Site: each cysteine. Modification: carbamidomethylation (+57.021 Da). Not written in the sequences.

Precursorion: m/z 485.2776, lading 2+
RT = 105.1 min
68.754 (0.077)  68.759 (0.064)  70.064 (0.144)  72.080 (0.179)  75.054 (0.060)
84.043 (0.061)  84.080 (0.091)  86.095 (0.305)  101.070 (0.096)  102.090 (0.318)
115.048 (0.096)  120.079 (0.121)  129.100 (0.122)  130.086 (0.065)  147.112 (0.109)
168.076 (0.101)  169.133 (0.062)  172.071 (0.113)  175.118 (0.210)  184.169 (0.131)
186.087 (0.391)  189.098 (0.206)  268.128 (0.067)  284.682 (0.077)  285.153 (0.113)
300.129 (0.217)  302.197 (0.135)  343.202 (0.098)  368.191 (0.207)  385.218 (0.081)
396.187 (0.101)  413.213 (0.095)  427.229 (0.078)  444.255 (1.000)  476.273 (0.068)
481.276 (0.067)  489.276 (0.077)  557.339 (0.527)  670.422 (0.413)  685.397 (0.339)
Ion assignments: y1 at 175.12 | y4 at 444.26 | y5 at 557.34 | y6 at 670.42 | b2 at 115.05 | b3 at 172.07 | b4 at 300.13 | b5 at 413.21 | y4-NH3 at 427.23 | b5-NH3 at 396.19 | a5 at 385.22 | precursor-H2O²⁺ at 476.27 | imm(P) at 70.06 | imm(Q-NH3) at 84.04 | imm(L/I) at 86.10 | imm(Q) at 101.07
Match: GGGQIIPTAR - very likely
Mass error: +0.3 ppm; Matched intensity: 52%; Backbone bonds with an ion: 6 of 9; Observed mass: 968.541 Da; Order taken from the database: P7-A9
Probable co-eluting peptide: QGVPVNSLR (2+), giving b2 at 186.09 | b3 at 285.15 | b5 at 481.28 | y4 at 489.28 | y6 at 685.40

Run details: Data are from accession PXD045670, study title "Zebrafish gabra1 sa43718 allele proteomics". Sample: Danio rerio. Conditions of this sample: material: whole brain homogenate. Proteolytic enzyme: trypsin. The instrument used was Q Exactive.